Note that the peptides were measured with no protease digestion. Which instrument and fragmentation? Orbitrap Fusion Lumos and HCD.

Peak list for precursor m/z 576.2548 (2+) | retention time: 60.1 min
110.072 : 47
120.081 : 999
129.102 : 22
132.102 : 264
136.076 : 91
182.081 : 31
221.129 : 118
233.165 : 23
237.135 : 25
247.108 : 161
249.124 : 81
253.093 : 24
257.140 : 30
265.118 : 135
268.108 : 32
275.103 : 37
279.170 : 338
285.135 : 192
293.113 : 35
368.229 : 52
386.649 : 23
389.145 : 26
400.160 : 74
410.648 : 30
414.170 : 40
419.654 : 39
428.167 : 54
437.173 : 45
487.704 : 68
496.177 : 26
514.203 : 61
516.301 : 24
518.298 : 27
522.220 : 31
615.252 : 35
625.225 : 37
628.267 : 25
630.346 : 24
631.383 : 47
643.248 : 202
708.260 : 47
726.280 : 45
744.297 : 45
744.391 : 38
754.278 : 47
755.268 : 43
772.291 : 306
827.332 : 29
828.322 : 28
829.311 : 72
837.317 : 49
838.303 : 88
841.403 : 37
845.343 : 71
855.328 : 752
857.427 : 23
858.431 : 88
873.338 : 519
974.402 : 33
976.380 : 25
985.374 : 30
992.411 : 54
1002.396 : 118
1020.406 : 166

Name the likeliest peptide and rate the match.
{"FHDNEETFL": 0.99}

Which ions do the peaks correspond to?
Imm-H 110.072 | Imm-F 120.081 | y1 132.102 | TF-CO internal 221.129 | TF internal 249.124 | HD internal 253.093 | a2 257.140 | y2 279.170 | b2 285.135 | b6++ 386.649 | b3 400.160 | b7-H2O++ 428.167 | b7++ 437.173 | HDNE internal 496.177 | b4 514.203 | a5 615.252 | b5 643.248 | a6 744.297 | b6-H2O 754.278 | b6-NH3 755.268 | b6 772.291 | a7 845.343 | b7-H2O 855.328 | b7 873.338 | a8 992.411 | b8-H2O 1002.396 | b8 1020.406